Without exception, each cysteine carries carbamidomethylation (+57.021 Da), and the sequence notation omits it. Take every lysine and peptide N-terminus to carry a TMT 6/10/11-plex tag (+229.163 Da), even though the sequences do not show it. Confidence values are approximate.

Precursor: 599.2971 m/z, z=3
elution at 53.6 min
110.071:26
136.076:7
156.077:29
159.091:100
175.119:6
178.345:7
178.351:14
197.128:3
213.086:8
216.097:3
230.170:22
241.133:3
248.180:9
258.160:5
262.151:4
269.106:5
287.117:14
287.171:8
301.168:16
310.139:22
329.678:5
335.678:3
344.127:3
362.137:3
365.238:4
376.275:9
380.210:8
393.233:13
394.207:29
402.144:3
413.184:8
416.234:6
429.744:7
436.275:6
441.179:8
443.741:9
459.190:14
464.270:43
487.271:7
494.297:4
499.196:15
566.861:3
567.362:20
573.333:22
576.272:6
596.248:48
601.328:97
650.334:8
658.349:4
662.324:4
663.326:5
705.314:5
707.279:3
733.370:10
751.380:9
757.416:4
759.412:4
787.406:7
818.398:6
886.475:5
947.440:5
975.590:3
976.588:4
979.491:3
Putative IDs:
#1 YAHWVVSQPPDMH [99%]
Modified residues: only the fixed ones | Share of listed intensity explained: 71% | Cleavages seen: 10 of 12 | Precursor neutral mass: 1794.869 Da | Residues the ladder does not order: V6-Q8
Fragment matches: 110.071 H immonium; 136.076 Y immonium; 156.077 y1; 159.091 W immonium; 213.086 int. PD; 216.097 int. SQ; 230.170 tag ion; 269.106 y2-H2O; 287.117 y2; 301.168 b3²⁺; 310.139 int. PPD; 344.127 int. PDM; 365.238 a1; 393.233 b1; 394.207 b4²⁺; 402.144 y3; 436.275 a2; 441.179 int. PPDM; 443.741 b5²⁺; 464.270 b2; 499.196 y4; 573.333 a3; 596.248 y5; 601.328 b3; 707.279 y6-NH3; 759.412 a4; 787.406 b4; 886.475 b5

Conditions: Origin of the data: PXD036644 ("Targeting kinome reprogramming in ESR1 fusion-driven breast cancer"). Organisms in this study: Homo sapiens and Mus musculus. Recorded for this sample: material: patient-derived xenograft tumor; clinical group: ER-positive breast cancer; fraction: 05. Proteins were cut into peptides with trypsin. Measured on LTQ Orbitrap (HCD).